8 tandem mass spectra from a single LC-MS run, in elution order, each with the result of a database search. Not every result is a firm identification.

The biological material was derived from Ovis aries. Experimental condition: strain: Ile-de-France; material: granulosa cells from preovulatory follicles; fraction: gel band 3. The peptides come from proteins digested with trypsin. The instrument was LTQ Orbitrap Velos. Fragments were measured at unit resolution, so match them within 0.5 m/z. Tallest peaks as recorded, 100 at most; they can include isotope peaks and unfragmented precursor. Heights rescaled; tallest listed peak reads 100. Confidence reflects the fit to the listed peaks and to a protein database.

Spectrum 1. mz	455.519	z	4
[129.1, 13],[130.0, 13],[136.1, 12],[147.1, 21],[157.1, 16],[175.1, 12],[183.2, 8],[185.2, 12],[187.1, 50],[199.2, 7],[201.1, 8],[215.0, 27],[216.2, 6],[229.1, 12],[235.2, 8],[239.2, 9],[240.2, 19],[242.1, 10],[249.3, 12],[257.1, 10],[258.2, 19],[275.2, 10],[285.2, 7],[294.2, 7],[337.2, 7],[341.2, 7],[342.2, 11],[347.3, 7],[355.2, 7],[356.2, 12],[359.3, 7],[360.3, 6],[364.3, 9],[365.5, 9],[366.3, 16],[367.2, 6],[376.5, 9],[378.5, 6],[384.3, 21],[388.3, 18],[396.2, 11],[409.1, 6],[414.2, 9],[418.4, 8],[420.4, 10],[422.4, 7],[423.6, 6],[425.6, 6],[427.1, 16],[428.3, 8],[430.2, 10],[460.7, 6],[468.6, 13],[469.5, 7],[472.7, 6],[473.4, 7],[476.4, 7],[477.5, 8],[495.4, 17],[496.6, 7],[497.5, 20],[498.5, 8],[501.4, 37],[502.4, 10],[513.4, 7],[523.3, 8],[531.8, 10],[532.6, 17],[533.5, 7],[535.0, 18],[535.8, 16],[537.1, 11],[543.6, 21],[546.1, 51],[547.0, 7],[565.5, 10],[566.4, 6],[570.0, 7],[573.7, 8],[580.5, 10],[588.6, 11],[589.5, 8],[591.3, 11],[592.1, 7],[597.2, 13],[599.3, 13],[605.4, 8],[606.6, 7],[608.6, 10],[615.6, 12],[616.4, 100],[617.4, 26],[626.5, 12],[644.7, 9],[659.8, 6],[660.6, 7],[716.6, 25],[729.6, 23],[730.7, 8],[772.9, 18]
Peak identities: 147.1 [y_1]; 275.2 [y_2]; 388.3 [y_3]; 501.4 [y_4]; 616.4 [y_5]; 729.6 [y_6]; 285.2 [b_2]; 384.3 [b_3]; 497.5 [b_4]; 249.3 [b_4 2+]; 626.5 [b_5]; 477.5 [b_8 2+]; 546.1 [b_9 2+]; 716.6 [b_12 2+]; 258.2 [y_2-NH3]; 498.5 [b_4 isotope]; 502.4 [y_4 isotope]; 617.4 [y_5 isotope]; 730.7 [y_6 isotope]
Putative peptide: RKVIEQAQHIN[Deamidated]LLQK
Assignment confidence: 98%
Measured neutral mass: 1818.047 Da; Residues whose order the peaks leave open: R1-K2, Q6-Q8

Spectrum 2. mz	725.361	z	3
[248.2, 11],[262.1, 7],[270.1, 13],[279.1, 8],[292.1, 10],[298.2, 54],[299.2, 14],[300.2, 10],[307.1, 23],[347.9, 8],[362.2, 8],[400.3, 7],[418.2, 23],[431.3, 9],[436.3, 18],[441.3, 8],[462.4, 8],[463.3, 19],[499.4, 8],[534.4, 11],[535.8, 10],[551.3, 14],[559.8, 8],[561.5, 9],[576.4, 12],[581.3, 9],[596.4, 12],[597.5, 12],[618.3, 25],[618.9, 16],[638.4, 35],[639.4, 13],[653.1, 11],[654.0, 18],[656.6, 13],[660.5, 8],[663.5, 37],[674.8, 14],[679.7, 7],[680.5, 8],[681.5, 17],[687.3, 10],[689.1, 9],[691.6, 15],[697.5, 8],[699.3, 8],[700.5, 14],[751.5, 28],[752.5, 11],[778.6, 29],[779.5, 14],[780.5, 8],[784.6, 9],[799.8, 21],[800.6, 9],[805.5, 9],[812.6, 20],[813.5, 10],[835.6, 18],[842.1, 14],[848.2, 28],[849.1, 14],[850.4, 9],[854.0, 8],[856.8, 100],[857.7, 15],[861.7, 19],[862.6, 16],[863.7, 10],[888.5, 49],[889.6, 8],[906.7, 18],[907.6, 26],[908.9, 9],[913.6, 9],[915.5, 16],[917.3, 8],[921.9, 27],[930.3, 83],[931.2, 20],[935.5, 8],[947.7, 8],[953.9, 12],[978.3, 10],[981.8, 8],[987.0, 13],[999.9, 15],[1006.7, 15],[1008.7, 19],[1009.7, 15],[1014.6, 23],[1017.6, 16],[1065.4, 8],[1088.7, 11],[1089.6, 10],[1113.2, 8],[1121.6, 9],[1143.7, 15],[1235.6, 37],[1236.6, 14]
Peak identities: 248.2 [y_2]; 462.4 [y_4]; 576.4 [y_5]; 663.5 [y_6]; 778.6 [y_7]; 906.7 [y_8]; 1121.6 [y_10]; 561.5 [y_10 2+]; 654.0 [y_11 2+]; 856.8 [y_14 2+]; 930.3 [y_15 2+]; 463.3 [b_4]; 907.6 [b_15 2+]; 1014.6 [b_17 2+]; 888.5 [y_8-H2O]; 298.2 [b_3-H2O]; 850.4 [b_7-H2O]; 779.5 [y_7 isotope]
Putative peptide: DSLFNYQK[Carbamidomethyl]TNKDSNTLTK
Assignment confidence: 70%
Measured neutral mass: 2173.061 Da

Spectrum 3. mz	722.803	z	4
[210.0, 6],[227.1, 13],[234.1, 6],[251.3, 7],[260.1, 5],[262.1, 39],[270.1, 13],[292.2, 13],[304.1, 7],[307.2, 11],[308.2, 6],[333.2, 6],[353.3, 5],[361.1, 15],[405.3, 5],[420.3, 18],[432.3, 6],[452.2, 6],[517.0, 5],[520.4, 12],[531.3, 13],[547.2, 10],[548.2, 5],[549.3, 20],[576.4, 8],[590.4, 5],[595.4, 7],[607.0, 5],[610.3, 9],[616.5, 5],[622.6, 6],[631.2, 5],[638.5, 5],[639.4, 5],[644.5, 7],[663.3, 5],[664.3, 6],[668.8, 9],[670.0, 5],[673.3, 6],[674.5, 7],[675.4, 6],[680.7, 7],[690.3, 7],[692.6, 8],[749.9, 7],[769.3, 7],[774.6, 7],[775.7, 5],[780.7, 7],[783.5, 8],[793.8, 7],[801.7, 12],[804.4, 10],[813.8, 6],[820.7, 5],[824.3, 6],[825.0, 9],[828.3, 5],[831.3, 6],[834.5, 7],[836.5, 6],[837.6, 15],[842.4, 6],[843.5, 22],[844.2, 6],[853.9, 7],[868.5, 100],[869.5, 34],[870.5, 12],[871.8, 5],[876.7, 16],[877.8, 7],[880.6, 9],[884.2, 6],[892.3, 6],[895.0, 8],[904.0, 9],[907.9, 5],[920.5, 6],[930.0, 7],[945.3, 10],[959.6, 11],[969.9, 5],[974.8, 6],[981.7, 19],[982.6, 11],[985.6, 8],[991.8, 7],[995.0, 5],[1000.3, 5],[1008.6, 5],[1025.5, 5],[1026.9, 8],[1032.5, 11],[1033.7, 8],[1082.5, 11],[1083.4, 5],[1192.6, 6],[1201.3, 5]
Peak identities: no assignments
Putative peptide: unassigned
Measured neutral mass: 2887.183 Da

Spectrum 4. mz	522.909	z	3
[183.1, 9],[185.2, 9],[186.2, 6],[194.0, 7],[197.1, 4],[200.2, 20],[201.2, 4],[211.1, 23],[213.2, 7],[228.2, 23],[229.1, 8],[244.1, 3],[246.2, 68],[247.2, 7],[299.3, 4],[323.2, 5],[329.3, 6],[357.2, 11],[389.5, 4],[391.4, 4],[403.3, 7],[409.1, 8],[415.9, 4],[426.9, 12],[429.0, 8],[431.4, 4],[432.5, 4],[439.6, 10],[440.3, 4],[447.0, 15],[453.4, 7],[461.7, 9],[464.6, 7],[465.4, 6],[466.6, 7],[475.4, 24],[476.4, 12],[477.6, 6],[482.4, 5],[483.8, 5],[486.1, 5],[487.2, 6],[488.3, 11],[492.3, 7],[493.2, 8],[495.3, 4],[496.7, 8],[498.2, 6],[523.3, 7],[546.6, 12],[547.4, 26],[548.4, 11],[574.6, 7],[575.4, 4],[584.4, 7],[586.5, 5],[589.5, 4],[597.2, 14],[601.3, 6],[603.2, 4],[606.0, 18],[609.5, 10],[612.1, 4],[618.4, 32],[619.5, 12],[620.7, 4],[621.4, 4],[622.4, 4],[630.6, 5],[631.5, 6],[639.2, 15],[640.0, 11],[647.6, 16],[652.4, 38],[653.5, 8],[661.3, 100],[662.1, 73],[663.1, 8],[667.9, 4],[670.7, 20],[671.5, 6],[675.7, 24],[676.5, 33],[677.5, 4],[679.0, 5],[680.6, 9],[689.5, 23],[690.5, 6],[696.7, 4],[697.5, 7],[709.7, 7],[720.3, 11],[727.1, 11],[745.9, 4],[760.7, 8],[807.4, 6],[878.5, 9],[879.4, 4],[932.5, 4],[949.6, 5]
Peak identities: 246.2 [y_2]; 547.4 [y_5]; 618.4 [y_6]; 689.5 [y_7]; 670.7 [y_12 2+]; 727.1 [y_13 2+]; 228.2 [b_2]; 492.3 [b_4]; 807.4 [b_6]; 475.4 [b_8 2+]; 546.6 [b_10 2+]; 661.3 [b_12 2+]; 357.2 [y_3-H2O]; 601.3 [y_6-NH3]; 652.4 [b_12-H2O 2+]; 200.2 [a_2]; 548.4 [y_5 isotope]; 619.5 [y_6 isotope]; 690.5 [y_7 isotope]
Putative peptide: NLEPEWAAAATEVK and a calcium ion in place of two protons (+37.947 Da), position not fixed by the fragments
Assignment confidence: 90%
Measured neutral mass: 1565.705 Da

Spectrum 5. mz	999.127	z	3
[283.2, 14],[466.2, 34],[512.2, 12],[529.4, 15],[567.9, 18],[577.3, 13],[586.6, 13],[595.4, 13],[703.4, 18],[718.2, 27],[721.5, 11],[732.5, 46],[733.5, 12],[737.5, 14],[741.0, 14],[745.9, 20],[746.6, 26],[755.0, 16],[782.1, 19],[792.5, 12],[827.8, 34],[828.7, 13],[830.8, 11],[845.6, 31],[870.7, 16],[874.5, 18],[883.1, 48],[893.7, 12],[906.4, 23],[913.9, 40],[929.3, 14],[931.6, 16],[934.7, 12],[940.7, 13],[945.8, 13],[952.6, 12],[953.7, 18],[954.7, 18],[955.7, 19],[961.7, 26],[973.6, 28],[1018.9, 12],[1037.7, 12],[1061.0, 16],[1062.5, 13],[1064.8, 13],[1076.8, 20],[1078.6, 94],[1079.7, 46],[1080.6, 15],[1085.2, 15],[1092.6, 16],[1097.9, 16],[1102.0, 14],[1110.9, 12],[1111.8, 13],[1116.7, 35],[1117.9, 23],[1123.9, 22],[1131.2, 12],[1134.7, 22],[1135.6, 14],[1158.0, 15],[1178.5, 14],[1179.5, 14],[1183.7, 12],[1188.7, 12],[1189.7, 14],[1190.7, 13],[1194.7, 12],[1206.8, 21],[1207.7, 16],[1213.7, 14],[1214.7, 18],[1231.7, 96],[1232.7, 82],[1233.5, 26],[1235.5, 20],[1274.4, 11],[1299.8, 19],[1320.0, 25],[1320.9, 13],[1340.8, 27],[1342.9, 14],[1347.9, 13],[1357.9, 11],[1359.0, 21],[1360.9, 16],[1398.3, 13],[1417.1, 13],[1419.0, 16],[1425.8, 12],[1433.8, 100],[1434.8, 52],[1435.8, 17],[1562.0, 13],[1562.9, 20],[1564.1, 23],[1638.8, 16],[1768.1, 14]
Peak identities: 466.2 [y_4]; 595.4 [y_5]; 732.5 [y_6]; 845.6 [y_7]; 973.6 [y_8]; 1110.9 [y_9]; 1359.0 [y_11]; 1562.9 [y_13]; 782.1 [y_13 2+]; 883.1 [y_15 2+]; 940.7 [y_16 2+]; 1018.9 [y_17 2+]; 529.4 [b_5]; 1116.7 [b_9]; 1231.7 [b_10]; 1433.8 [b_12]; 745.9 [b_13 2+]; 1194.7 [y_10-NH3]; 1340.8 [y_11-H2O]; 1213.7 [b_10-H2O]; 1214.7 [b_10-NH3]; 934.7 [b_16-H2O 2+]; 1123.9 [b_19-H2O 2+]; 733.5 [y_6 isotope]; 1117.9 [b_9 isotope]; 1232.7 [b_10 isotope]; 1434.8 [b_12 isotope]; 1564.1 [y_13 isotope]
Putative peptide: GNLEDFFHRN[Deamidated]SDGFFTHKLHEFDGK
Assignment confidence: 55%
Alternatives: GN[Deamidated]LEDFFHRNSDGFFTHKLHEFDGK (40%)
Measured neutral mass: 2994.359 Da

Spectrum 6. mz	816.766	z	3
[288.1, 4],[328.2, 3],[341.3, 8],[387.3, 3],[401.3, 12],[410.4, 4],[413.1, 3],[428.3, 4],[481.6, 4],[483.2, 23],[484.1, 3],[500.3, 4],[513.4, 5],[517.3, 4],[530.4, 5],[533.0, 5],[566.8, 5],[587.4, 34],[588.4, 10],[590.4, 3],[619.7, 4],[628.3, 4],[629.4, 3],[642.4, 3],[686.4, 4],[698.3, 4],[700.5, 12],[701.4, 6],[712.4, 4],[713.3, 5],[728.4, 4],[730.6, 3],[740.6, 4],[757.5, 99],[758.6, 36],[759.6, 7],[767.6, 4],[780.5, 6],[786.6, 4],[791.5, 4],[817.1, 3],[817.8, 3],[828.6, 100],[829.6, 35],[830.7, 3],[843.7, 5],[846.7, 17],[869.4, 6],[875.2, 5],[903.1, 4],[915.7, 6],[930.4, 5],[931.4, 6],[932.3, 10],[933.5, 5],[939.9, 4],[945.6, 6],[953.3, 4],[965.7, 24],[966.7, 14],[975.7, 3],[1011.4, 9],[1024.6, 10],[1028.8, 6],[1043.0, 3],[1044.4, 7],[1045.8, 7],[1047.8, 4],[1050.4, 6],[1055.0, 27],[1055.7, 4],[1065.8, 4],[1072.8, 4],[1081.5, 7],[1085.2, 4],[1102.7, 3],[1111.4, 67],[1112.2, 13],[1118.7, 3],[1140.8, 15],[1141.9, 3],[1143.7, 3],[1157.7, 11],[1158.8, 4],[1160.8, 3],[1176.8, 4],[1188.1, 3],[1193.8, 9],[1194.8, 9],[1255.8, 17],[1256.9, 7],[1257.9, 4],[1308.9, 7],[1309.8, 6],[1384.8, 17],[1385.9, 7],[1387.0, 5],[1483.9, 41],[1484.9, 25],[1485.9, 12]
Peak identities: 401.3 [y_3]; 530.4 [y_4]; 587.4 [y_5]; 700.5 [y_6]; 757.5 [y_7]; 828.6 [y_8]; 965.7 [y_9]; 483.2 [y_9 2+]; 1193.8 [y_11]; 1308.9 [y_12]; 712.4 [y_13 2+]; 975.7 [y_17 2+]; 1011.4 [y_18 2+]; 1055.0 [y_19 2+]; 1111.4 [y_20 2+]; 1160.8 [y_21 2+]; 341.3 [b_3]; 428.3 [b_4]; 1140.8 [b_10]; 1255.8 [b_11]; 1384.8 [b_12]; 1483.9 [b_13]; 846.7 [b_15 2+]; 1024.6 [b_19 2+]; 588.4 [y_5 isotope]; 701.4 [y_6 isotope]; 758.6 [y_7 isotope]; 829.6 [y_8 isotope]; 966.7 [y_9 isotope]; 1141.9 [b_10 isotope]; 1256.9 [b_11 isotope]; 1309.8 [y_12 isotope]; 1385.9 [b_12 isotope]; 1484.9 [b_13 isotope]
Putative peptide: [Carbamidomethyl]-AVLSAEQLRDDEVHAGLGELLR
Assignment confidence: 90%
Measured neutral mass: 2447.276 Da; Residues whose order the peaks leave open: E6-R9, L20-R22

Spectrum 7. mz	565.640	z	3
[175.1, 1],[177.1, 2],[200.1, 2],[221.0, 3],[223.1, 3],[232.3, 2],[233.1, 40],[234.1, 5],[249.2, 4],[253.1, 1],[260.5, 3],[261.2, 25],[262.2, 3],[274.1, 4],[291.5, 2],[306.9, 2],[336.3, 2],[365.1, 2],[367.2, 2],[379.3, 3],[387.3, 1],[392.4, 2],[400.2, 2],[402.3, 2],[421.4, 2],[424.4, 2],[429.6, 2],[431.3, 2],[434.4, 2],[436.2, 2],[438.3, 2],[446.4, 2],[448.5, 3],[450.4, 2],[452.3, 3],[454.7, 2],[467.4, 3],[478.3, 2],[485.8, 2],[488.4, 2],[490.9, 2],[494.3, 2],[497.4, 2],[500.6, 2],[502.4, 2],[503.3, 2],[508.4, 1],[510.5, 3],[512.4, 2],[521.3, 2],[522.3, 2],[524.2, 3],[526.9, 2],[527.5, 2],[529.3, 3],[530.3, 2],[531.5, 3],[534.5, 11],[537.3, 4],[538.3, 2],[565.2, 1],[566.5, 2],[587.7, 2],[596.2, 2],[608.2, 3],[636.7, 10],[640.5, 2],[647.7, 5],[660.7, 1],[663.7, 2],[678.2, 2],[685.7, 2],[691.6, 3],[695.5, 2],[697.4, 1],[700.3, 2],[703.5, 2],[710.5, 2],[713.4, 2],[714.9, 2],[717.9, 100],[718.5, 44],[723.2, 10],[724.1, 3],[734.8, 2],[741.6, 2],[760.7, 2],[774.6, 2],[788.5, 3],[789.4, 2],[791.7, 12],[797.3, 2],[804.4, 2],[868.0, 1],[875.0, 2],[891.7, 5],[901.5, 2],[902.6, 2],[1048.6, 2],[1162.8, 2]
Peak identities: 534.5 [y_4]; 891.7 [y_7]; 446.4 [y_7 2+]; 636.7 [y_10 2+]; 717.9 [y_11 2+]; 791.7 [y_12 2+]; 261.2 [b_2]; 1048.6 [b_8]; 233.1 [a_2]
Putative peptide: LFYADH[Carbamidomethyl]PFIFLVR
Assignment confidence: 55%
Alternatives: LFYAD[Carbamidomethyl]HPFIFLVR (20%)
Measured neutral mass: 1693.898 Da

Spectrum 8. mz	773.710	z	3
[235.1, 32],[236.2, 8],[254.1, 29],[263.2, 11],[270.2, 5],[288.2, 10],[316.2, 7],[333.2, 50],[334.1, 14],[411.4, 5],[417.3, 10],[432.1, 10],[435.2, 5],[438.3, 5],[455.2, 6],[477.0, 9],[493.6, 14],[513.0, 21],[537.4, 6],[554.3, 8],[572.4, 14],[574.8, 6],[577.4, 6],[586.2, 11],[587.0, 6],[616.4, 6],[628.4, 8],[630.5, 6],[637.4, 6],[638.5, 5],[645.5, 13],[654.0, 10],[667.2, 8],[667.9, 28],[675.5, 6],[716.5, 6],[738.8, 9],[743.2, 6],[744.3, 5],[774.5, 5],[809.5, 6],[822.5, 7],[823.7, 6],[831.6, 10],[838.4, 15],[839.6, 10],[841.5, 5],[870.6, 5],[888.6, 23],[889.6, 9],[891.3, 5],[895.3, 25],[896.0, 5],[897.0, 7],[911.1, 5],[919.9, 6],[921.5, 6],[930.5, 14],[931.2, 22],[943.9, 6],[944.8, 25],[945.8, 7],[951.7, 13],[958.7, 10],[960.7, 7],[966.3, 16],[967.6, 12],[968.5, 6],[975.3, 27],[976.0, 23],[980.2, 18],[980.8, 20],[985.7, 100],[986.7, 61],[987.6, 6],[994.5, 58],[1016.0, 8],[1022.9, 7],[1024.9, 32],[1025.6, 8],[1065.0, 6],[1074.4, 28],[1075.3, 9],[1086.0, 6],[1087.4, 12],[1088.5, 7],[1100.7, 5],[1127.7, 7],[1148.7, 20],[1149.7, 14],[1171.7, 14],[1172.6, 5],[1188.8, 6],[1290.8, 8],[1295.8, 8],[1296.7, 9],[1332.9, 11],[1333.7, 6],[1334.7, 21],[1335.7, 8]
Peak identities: no assignments
Putative peptide: no reliable match
Measured neutral mass: 2318.108 Da